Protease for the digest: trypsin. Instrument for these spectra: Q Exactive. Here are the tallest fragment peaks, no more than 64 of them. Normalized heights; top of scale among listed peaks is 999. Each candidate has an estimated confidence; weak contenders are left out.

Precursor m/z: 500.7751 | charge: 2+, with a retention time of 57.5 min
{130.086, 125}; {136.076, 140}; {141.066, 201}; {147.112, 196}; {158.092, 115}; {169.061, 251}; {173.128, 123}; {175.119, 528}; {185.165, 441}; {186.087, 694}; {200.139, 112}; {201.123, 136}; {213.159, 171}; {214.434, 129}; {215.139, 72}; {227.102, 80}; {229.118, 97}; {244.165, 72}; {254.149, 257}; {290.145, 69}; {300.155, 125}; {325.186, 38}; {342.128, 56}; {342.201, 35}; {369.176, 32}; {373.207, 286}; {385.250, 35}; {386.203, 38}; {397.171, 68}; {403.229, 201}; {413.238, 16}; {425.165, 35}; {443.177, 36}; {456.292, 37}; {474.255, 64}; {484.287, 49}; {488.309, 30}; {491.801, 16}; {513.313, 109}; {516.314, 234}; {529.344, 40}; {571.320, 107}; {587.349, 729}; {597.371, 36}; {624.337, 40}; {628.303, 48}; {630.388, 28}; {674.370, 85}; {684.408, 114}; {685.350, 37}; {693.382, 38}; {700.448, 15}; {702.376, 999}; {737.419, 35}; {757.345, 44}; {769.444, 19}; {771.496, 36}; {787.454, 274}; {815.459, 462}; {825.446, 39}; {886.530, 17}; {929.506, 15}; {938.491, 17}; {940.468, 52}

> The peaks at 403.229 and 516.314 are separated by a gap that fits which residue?
A residue mass of 113.084, that of leucine or isoleucine (L/I), matches the observed gap of 113.085.

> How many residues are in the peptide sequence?
It contains 9 residues.

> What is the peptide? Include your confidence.
ANIN(+0.98)ALLDR (99%)

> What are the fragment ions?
{"y6": 702.38, "y5": 587.35, "b2": 186.09, "y1": 175.12, "y7": 815.46, "b2-NH3": 169.06, "y4": 516.31, "y3": 403.23, "IN(+0.98)-CO internal": 201.12, "IN(+0.98)A internal": 300.16, "a2": 158.09, "IN(+0.98) internal": 229.12, "y2": 290.15, "b4-NH3": 397.17, "y3-NH3": 386.20, "y6-NH3": 685.35, "LLD internal": 342.20, "IN(+0.98)AL internal": 413.24, "y8": 929.51}